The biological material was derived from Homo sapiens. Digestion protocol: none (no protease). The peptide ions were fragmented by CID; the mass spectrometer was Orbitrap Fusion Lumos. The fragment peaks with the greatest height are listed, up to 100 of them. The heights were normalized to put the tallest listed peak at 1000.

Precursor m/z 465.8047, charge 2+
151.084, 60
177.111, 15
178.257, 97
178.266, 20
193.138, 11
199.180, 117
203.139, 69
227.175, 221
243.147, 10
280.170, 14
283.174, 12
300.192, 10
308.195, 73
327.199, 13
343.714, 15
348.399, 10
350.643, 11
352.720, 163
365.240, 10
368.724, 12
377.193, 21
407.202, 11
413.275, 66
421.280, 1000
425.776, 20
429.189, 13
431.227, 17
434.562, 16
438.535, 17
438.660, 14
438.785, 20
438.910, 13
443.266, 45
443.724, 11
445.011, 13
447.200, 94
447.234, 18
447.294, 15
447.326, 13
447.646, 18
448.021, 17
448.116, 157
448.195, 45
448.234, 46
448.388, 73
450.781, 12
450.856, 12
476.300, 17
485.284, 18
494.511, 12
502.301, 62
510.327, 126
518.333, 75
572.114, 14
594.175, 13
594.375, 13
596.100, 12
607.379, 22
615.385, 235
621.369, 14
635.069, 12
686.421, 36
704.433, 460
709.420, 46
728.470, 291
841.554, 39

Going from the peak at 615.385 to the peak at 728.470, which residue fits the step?
The gap equals 113.085 and corresponds to leucine or isoleucine (L/I), which has a residue mass of 113.084.

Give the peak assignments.
* 203.139 = y2 +LA
* 413.275 = y4 +PL
* 510.327 = y5 +P
* 607.379 = y6 +P
* 704.433 = y7 +P
* 227.175 = b2 +LL
* 421.280 = b4 +PP
* 518.333 = b5 +P
* 615.385 = b6 +P
* 728.470 = b7 +L
* 841.554 = b8 +L
* 199.180 = a2
* 308.195 = internal LPP
* 502.301 = internal PPPPL

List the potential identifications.
LLPPPPLLA [near certain]